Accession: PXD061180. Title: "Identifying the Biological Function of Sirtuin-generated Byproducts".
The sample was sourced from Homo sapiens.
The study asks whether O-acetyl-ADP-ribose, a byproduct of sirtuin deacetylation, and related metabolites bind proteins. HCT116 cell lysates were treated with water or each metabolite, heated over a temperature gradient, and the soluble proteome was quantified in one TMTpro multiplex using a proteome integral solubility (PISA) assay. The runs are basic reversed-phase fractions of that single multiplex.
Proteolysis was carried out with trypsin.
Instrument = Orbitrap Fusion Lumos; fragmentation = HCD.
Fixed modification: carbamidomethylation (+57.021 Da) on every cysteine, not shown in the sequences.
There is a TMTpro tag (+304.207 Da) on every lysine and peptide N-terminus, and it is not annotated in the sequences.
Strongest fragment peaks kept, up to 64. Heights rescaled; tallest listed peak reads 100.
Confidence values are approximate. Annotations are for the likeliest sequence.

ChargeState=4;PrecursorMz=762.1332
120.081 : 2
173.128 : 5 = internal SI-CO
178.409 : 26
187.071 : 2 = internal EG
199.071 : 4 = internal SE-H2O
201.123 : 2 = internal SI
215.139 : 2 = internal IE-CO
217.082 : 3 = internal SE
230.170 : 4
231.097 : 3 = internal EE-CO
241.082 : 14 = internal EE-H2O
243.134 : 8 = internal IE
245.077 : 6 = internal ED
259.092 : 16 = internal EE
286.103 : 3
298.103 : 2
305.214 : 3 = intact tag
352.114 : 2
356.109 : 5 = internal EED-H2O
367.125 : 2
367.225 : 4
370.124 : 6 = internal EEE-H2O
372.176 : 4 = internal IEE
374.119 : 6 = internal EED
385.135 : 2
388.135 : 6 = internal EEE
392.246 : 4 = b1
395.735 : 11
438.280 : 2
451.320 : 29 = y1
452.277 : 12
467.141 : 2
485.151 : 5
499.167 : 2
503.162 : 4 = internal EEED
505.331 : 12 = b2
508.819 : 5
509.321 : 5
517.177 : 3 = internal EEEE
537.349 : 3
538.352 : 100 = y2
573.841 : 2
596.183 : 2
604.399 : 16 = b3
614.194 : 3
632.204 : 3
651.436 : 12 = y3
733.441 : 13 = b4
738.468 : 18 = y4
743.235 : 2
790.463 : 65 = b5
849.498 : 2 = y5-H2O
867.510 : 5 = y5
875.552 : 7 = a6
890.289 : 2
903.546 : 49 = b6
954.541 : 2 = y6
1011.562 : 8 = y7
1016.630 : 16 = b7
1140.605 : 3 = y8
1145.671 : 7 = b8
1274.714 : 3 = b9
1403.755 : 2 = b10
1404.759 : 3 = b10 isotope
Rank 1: SIVEGIIEEEEEDEEGSESISK - 99%
Modifications: only the fixed ones
Formula: C116[13C]14H211N25[15N]4O53
Mass error: -0.7 ppm
Matched intensity: 82%
Bond coverage: 18 of 21
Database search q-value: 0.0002
Source protein: Protein phosphatase methylesterase 1 (PPME1, Q9Y570)
Measured neutral mass: 3044.504 Da
Order taken from the database: E11-E14